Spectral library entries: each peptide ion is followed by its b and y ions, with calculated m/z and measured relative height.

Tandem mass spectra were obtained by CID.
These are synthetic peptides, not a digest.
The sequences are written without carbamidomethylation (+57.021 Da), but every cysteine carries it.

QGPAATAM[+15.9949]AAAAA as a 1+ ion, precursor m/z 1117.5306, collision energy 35
521.239	2	y6
592.276	3	y7
597.299	5	b7
693.324	4	y8
744.334	9	b8
815.372	10	b9
886.409	33	b10
957.446	62	b11
1028.483	100	b12